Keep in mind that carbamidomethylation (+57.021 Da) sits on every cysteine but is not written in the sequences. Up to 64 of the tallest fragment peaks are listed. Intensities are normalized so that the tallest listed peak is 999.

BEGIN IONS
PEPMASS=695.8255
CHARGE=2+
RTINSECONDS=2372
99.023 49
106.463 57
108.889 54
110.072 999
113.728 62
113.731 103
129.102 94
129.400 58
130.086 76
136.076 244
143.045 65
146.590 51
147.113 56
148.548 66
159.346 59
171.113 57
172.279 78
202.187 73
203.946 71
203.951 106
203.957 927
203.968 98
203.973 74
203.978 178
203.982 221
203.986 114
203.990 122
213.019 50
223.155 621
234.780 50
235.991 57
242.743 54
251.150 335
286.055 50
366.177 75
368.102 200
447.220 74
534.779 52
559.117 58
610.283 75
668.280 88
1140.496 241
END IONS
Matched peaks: 147.113 [y1 +K] | 447.220 [y4 +GNE] | 610.283 [y5 +Y] | 1140.496 [y10] | 251.150 [b2 +HI] | 366.177 [b3 +D] | 668.280 [b6 +CAA] | 129.102 [y1-H2O] | 130.086 [y1-NH3] | 223.155 [a2] | 110.072 [immonium H] | 136.076 [immonium Y]
Candidate: HIDCAAIYGNEK - 99%
Backbone bonds with an ion: 6 of 11 | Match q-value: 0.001 | Neutral mass: 1389.636 Da

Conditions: Peptides were generated by digestion with trypsin. Instrument = Q Exactive.